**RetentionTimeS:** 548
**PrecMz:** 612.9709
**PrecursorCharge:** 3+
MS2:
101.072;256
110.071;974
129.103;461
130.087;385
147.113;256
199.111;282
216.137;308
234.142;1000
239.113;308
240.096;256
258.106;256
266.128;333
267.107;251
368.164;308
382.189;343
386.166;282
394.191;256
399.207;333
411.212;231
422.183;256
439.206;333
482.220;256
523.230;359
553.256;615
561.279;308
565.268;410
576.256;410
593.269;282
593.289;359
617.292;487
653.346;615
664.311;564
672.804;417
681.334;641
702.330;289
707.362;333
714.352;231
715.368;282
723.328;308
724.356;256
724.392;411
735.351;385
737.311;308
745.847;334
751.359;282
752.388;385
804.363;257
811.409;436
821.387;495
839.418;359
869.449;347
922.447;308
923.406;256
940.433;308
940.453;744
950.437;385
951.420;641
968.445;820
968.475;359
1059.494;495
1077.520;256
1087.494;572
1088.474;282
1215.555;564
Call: QGGRGPGAASEHQQEISK, 99%
Mods: none
Chemical formula: C74H121N27O28
Calculated mass: 1835.8874 Da
Precursor error: +1.9 ppm
Intensity explained: 64%
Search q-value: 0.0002
Organism: Mus musculus
Measured neutral mass: 1835.891 Da
Order taken from the database: Q1-R4, G5-A8, Q14-E15
Peak identities: 234.14 -> y2 | 110.07 -> immonium H | 968.45 -> b11 | 681.33 -> b8 | 951.42 -> b11-NH3 | 553.26 -> b12++ | 653.35 -> a8 | 1087.49 -> b12-H2O | 1215.56 -> b13-H2O | 664.31 -> b8-NH3 | 821.39 -> b10-H2O | 617.29 -> b13++ | 129.10 -> y1-H2O | 672.80 -> b14-NH3++ | 752.39 -> b9 | 130.09 -> y1-NH3 | 735.35 -> b9-NH3 | 950.44 -> b11-H2O | 523.23 -> EHQQ internal | 593.29 -> b7-NH3 | 839.42 -> b10 | 869.45 -> y7 | 382.19 -> b4-NH3 | 745.85 -> b15++ | 266.13 -> HQ internal | 399.21 -> b4 | 439.21 -> b5-NH3 | 216.14 -> y2-H2O | 239.11 -> EH-CO internal | 715.37 -> y6-NH3 | 386.17 -> QQE internal | 1088.47 -> b12-NH3 | 101.07 -> a1 | 147.11 -> y1 | 267.11 -> EH internal | 411.21 -> b10-H2O++

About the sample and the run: Organism of origin: Mus musculus. Recorded for this sample: material: testis; genotype: PRSS37-EGFP knock-in heterozygous; extract: anti-GFP immunoprecipitation. Protease used: trypsin. The experiment used TripleTOF 5600 as its mass spectrometer.